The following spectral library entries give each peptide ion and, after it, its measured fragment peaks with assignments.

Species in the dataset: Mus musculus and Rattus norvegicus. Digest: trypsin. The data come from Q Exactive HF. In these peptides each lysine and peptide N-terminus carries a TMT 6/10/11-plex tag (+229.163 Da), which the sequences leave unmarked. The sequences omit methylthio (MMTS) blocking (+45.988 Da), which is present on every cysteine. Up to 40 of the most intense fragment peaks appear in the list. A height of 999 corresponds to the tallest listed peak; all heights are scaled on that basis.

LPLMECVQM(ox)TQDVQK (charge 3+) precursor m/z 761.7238
230.17 -- 999 = cleaved tag
343.25 -- 618 = b1
504.33 -- 565 = y2
376.27 -- 452 = y1
813.47 -- 443 = b5
553.39 -- 432 = b3
962.47 -- 359 = b6
718.43 -- 343 = y4
315.26 -- 290 = a1
684.43 -- 273 = b4
603.40 -- 244 = y3
1061.53 -- 238 = b7
947.53 -- 162 = y6
1189.59 -- 161 = b8
846.48 -- 139 = y5
122.01 -- 132
487.30 -- 127 = y2-NH3
211.14 -- 118 = int. PL
440.31 -- 95 = b2
882.49 -- 88
183.15 -- 87 = int. PL-CO
195.08 -- 82
188.16 -- 81
525.39 -- 80 = a3
785.47 -- 80 = a5
167.08 -- 72
668.82 -- 71
136.07 -- 71
733.44 -- 70
230.11 -- 63 = int. TQ
186.15 -- 63
212.10 -- 59 = int. TQ-H2O
345.14 -- 58 = int. TQD
829.46 -- 57 = y5-NH3
400.27 -- 55
244.09 -- 55 = int. QD
120.08 -- 55
259.07 -- 55
471.22 -- 53 = int. PLME
359.14 -- 53
Confidence: 99%

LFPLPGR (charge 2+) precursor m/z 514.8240
230.17 -- 999 = cleaved tag
343.25 -- 584 = b1
312.16 -- 398 = y3-NH3
490.32 -- 343 = b2
315.26 -- 270 = a1
175.12 -- 269 = y1
700.46 -- 246 = b4
539.33 -- 245 = y5
136.08 -- 217
120.08 -- 212 = Imm-F
686.39 -- 211 = y6
871.52 -- 163
874.52 -- 151
329.19 -- 149 = y3
873.52 -- 145
376.27 -- 143
158.09 -- 138 = y1-NH3
462.32 -- 127 = a2
188.16 -- 126
456.32 -- 121
183.15 -- 116
172.11 -- 72
269.16 -- 61
115.09 -- 60
116.07 -- 58
393.23 -- 48
155.08 -- 47 = int. PG
870.52 -- 45
215.11 -- 45 = y2-NH3
799.48 -- 44
217.13 -- 36 = int. FP-CO
245.13 -- 36 = int. FP
237.03 -- 34
302.21 -- 32
173.15 -- 32
176.16 -- 32
167.08 -- 30
112.09 -- 29 = Imm-R-NH3
173.09 -- 28
186.15 -- 28
Confidence: 95%

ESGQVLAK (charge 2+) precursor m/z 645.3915
230.17 -- 999 = cleaved tag
376.27 -- 253 = y1
110.07 -- 217
1131.65 -- 217
359.21 -- 204 = b1
689.40 -- 189
331.22 -- 181 = a1
631.32 -- 170 = b4
447.31 -- 160 = y2
561.32 -- 159
843.47 -- 143 = b6
730.39 -- 141 = b5
560.39 -- 139 = y3
1134.66 -- 137
603.33 -- 134 = a4
398.26 -- 126
175.12 -- 125
188.16 -- 122
520.29 -- 113
503.26 -- 70 = b3
427.72 -- 67
533.33 -- 60
230.18 -- 53
636.38 -- 44 = precursor-H2O^2+
176.16 -- 44
186.15 -- 43
173.15 -- 42
612.86 -- 42
446.24 -- 38 = b2
273.12 -- 38 = int. SGQ
267.11 -- 37
136.07 -- 35
234.96 -- 34
120.08 -- 29
Confidence: 99%

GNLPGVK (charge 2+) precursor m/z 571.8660
230.17 -- 999 = cleaved tag
629.42 -- 831 = y4
401.23 -- 718 = b2
486.32 -- 509 = a3
514.32 -- 451 = b3
373.24 -- 450 = a2
287.19 -- 442 = b1
376.27 -- 335 = y1
988.61 -- 317
986.60 -- 299
985.59 -- 290
358.23 -- 155
356.21 -- 145
777.99 -- 138
186.15 -- 128
188.16 -- 127
984.60 -- 125
330.23 -- 72
578.38 -- 68
532.36 -- 65 = y3
563.35 -- 64 = precursor-NH3^2+
155.08 -- 60 = int. PG
739.46 -- 56 = a6
259.20 -- 54 = a1
556.37 -- 54
742.50 -- 52 = y5
777.49 -- 49
475.34 -- 45 = y2
767.46 -- 44 = b6
457.29 -- 40
176.16 -- 39
172.07 -- 37
406.59 -- 34
175.16 -- 33
156.11 -- 25
Confidence: 99%